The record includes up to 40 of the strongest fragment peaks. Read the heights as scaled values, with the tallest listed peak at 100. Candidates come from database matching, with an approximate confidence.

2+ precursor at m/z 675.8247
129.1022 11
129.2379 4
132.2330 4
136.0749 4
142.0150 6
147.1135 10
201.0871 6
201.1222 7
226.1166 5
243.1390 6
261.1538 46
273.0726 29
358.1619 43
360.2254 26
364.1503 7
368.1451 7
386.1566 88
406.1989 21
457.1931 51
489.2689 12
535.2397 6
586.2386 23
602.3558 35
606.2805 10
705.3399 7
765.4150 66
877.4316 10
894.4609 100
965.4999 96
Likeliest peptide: (+27.99)-EDLAEYLEVNK (confidence 0.90)
Mods: formylation on the N-terminus | Error: -0.2 ppm | Bonds covered: 9 of 10 | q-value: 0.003 | Protein's organism: Trichoplusia ni | Observed mass: 1349.635 Da | Residues the ladder does not order: E1-D2
Fragment assignments: 894.4609 is y7; 965.4999 is y8; 386.1566 is b3; 765.4150 is y6; 457.1931 is b4; 261.1538 is y2; 358.1619 is a3; 602.3558 is y5; 273.0726 is b2; 360.2254 is y3; 586.2386 is b5; 406.1989 is int EYL; 489.2689 is y4; 129.1022 is y1-H2O; 877.4316 is y7-NH3; 147.1135 is y1; 364.1503 is int AEY; 368.1451 is b3-H2O; 535.2397 is int EYLE; 201.0871 is int AE; 136.0749 is imm(Y)

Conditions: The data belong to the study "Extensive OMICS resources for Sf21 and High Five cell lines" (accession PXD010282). Species in the dataset: Spodoptera frugiperda and Trichoplusia ni. Sample conditions: strain: High Five; material: cells; extract: tryptic peptides, high pH reversed-phase prefractionated; method: MaxQuant Andromeda peak list, HCD FTMS. Protease for the digest: trypsin. Peaks come from MaxQuant's processed lists, in which most multiply charged fragments are given as 1+.